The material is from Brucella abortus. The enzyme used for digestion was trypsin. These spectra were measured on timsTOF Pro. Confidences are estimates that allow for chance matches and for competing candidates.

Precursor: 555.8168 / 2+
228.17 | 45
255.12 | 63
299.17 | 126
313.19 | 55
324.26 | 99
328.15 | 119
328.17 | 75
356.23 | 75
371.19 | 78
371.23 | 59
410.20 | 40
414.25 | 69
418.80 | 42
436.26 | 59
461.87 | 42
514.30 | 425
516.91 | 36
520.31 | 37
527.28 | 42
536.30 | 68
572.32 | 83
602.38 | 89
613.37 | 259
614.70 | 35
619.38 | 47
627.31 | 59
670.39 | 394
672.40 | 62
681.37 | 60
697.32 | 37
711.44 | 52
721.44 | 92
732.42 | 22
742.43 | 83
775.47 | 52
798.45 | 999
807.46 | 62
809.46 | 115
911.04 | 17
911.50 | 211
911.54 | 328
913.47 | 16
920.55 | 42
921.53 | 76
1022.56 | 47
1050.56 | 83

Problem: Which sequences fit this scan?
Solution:
1) AQLGAGVELPR, probability 0.99

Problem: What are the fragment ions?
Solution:
- 299.17: internal QLG
- 313.19: b3
- 514.30: y4
- 613.37: y5
- 670.39: y6
- 798.45: y8
- 911.54: y9
- 1022.56: y10-NH3
Likely co-fragmented peptide: TSLSTVPLYK (2+), giving y4 520.31, y5 619.38, y7 807.46, y8 920.55